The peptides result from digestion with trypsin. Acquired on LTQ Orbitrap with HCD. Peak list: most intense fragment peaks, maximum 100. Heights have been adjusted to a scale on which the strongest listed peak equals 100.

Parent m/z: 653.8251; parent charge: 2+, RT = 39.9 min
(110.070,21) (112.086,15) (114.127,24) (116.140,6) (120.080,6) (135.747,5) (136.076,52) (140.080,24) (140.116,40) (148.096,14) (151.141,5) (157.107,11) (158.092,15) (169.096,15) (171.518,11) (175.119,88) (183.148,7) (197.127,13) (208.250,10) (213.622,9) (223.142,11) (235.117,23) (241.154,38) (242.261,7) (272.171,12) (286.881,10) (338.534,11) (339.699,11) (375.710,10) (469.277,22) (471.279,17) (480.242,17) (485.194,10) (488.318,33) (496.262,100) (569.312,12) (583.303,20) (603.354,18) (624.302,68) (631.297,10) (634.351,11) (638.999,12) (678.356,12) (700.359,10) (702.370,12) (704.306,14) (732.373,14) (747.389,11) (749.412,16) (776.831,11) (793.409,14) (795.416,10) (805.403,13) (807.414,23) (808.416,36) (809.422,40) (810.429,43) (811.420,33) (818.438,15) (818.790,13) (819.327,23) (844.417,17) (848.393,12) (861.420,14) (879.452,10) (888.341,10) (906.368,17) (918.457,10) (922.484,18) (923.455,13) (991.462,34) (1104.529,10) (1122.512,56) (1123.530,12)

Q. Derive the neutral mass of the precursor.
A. Computed: 1305.636 Da. Method: (m/z − 1.00728) × 2.

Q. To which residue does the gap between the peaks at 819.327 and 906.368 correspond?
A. The residue mass of serine (S) is 87.032, which matches the gap of 87.041.

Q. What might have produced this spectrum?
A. (me2)-RMGESDDSILR, 0.90

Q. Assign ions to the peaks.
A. 112.086 imm. R-NH3, 157.107 y1-H2O, 158.092 y1-NH3, 175.119 y1, 488.318 y4, 603.354 y5, 700.359 y6-H2O, 704.306 b6, 805.403 y7, 819.327 b7, 888.341 b8-H2O, 906.368 b8, 991.462 y9, 1122.512 y10